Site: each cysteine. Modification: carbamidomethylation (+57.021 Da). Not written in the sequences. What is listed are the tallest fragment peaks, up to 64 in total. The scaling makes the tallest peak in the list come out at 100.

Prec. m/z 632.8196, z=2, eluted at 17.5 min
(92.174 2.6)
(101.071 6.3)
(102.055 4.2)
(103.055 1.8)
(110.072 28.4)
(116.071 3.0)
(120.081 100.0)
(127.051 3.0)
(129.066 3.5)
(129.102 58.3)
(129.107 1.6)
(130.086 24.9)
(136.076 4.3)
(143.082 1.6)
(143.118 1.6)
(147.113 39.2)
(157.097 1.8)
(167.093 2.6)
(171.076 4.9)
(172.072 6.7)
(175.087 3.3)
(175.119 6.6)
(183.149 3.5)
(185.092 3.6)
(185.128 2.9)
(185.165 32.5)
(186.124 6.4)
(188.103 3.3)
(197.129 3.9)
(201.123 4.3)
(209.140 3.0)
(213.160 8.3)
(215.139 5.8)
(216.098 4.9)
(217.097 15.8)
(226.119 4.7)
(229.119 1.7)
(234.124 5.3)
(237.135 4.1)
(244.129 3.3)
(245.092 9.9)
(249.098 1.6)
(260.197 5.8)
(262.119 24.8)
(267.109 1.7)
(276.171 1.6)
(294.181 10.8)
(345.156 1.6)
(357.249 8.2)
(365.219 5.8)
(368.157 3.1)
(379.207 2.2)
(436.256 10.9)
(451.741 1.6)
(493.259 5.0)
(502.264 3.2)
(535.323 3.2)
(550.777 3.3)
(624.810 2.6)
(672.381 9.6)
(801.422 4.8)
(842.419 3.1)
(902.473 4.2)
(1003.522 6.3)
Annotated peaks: imm. E 102.055, imm. H 110.072, imm. F 120.081, y1-H2O 129.102, y1-NH3 130.086, internal-AA 143.082, y1 147.113, internal-NT-CO 188.103, internal-HV-CO 209.140, internal-NT 216.098, a2 234.124, internal-HV 237.135, b2-NH3 245.092, internal-EH-H2O 249.098, b2 262.119, internal-EH 267.109, y2-H2O 276.171, y2 294.181, b3-H2O 345.156, y3 365.219, internal-TEH 368.157, internal-HVAA 379.207, y4 436.256, y8^2 451.741, y9-H2O^2 493.259, y9^2 502.264, y5 535.323, y10-NH3^2 550.777, y6 672.381, y7 801.422, y8 902.473, y9 1003.522
Candidates:
- FNTTEHVAAFK (99%)
Molecular formula: C58H85N15O17 | Calculated mass: 1263.6248 Da | Mass error: -0.1 ppm | Share of listed intensity explained: 70% | Protein match: UPF0319 protein VSAL_I2129 (VSAL_I2129, B6EI75) | Protein positions: 153-163 | Stretches of unproven order: F1-N2

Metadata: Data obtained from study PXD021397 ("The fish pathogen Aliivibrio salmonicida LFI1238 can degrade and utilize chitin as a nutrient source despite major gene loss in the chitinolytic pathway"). Taxonomy: Aliivibrio salmonicida LFI1238. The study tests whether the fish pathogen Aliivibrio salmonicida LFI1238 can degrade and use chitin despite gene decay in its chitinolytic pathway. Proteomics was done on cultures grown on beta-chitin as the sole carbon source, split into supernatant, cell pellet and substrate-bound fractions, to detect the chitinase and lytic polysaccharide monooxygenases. Recorded for this sample: strain: LFI1238; medium: minimal medium with 1% beta-chitin as sole carbon source; time: mid-exponential phase. Digestion: trypsin. The measurements used Q Exactive as the mass spectrometer and HCD for fragmentation.